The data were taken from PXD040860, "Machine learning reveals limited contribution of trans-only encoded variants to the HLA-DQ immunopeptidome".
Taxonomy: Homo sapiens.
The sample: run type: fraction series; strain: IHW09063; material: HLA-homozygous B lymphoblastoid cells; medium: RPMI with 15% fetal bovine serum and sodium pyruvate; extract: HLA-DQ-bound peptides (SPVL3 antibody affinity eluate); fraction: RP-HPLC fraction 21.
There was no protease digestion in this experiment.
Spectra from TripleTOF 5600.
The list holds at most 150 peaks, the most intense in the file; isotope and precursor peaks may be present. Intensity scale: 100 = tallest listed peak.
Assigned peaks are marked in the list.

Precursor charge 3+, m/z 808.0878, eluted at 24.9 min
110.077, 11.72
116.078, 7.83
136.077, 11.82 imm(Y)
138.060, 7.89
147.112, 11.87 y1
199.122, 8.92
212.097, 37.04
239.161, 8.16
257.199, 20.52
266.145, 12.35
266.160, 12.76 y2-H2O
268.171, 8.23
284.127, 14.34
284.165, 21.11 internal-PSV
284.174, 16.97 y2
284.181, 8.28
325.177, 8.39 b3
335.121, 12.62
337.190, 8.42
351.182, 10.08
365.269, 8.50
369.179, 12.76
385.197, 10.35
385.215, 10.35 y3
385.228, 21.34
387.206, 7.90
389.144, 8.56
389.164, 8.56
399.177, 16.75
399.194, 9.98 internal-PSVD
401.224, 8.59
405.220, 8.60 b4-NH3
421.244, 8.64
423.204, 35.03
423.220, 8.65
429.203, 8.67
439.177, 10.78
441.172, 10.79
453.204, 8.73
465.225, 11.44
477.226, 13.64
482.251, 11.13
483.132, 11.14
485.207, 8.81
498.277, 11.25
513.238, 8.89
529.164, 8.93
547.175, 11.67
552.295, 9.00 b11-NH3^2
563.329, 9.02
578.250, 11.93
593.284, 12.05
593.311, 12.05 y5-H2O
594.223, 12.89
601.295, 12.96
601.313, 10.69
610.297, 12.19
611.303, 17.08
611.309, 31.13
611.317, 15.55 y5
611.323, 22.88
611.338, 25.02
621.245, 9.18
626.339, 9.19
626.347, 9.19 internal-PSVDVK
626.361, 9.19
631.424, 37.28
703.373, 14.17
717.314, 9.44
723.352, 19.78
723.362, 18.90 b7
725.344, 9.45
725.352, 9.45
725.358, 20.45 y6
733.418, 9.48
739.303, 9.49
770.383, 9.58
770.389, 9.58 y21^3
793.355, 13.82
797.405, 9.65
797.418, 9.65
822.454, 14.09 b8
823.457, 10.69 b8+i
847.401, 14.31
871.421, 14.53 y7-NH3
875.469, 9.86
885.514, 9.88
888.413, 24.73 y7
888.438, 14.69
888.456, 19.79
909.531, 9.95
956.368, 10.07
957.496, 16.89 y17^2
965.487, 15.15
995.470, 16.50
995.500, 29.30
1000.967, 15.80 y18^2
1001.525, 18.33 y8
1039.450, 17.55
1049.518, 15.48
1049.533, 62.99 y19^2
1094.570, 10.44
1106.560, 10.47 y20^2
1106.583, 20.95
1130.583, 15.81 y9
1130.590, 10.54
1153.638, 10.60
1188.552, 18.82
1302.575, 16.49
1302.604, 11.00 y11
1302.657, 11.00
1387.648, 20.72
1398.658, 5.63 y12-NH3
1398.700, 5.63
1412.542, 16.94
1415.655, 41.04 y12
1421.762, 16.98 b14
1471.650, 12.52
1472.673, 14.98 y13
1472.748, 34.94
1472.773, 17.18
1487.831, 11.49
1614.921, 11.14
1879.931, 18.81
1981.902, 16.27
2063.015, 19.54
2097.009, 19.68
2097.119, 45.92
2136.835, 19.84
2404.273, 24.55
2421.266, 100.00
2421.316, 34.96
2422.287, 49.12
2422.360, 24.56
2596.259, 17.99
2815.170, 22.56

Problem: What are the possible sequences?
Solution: LPNPSVDVKGIGDELYNPETHK
Probability: 99%